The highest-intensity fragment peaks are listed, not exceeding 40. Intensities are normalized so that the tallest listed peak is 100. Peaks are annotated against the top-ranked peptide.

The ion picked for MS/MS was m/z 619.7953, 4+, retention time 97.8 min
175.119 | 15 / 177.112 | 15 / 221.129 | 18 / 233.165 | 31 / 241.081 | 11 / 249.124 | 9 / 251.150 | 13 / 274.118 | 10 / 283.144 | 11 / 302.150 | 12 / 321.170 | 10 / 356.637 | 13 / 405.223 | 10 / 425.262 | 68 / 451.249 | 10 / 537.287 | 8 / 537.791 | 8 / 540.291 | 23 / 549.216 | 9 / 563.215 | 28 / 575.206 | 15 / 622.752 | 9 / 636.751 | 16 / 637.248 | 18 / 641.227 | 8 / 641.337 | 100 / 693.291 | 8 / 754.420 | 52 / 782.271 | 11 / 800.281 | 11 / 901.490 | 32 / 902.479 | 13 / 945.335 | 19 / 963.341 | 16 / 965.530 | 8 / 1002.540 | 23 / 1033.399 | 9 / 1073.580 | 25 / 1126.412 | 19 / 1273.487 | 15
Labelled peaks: y5 at 641.337, y3 at 425.262, y6 at 754.420, y7 at 901.490, b9-H2O^2+ at 563.215, y9 at 1073.580, y4 at 540.291, y8 at 1002.540, b9-NH3 at 1126.412, int(TF-CO) at 221.129, b10-NH3^2+ at 637.248, b8-NH3 at 963.341, b10-H2O^2+ at 636.751, y1 at 175.119, b5-H2O at 575.206, b10-NH3 at 1273.487, b6-H2O^2+ at 356.637, int(HI) at 251.150, b2-NH3 at 241.081, b7-NH3 at 800.281, y7^2+ at 451.249, y5^2+ at 321.170, int(TF) at 249.124, b11-H2O^2+ at 693.291, y9^2+ isotope at 537.791, y9^2+ at 537.287
Peptide: QEGYDHSYYFIATFITDHIR (0.90)
PTMs: none; Elemental formula: C115H158N28O34; Calculated monoisotopic mass: 2475.1495 Da; Error: +1.0 ppm; Protein: S-formylglutathione hydrolase (ESD, P10768); Protein positions: 255-274; Measured neutral mass: 2475.152 Da; Specificity: one end was not made by the enzyme

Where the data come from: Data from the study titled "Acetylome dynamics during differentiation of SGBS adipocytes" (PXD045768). Sample organism: Homo sapiens. Sample conditions: strain: SGBS; material: differentiating adipocytes (cells); treatment: adipogenic differentiation; extract: acetyl-lysine immunoaffinity enriched peptides. Digested with trypsin. MS instrument: Q Exactive HF.